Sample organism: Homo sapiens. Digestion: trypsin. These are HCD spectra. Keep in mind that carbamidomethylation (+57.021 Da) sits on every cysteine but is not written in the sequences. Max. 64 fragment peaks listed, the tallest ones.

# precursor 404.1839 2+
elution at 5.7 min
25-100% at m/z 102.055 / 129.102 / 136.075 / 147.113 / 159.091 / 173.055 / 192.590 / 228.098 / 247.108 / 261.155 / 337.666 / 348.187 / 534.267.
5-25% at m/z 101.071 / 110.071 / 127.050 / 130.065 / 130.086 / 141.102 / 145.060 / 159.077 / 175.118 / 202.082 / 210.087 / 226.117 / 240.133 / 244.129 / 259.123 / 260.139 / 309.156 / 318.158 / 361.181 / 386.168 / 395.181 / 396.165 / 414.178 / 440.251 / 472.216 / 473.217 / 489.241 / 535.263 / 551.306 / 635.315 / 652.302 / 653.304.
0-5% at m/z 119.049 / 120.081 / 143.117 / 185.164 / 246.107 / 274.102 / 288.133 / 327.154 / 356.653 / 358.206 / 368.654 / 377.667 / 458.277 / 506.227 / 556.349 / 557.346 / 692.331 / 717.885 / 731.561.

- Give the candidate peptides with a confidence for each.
  DGTWSNK, secure

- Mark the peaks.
  129.10	y1-H2O
130.09	y1-NH3
145.06	a2
147.11	y1
159.09	imm W
173.06	b2
244.13	y2-NH3
246.11	a3
259.12	y4-NH3++
261.16	y2
274.10	b3
309.16	y5-H2O++
318.16	y5++
337.67	y6-H2O++
348.19	y3
395.18	parent-H2O++
534.27	y4
635.32	y5
692.33	y6

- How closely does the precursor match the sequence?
  The theoretical m/z is 404.1852, which gives an error of -3.3 ppm.

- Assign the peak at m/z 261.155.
  It is y2 at m/z 261.155: the last 2 residues (NK), charge 1+.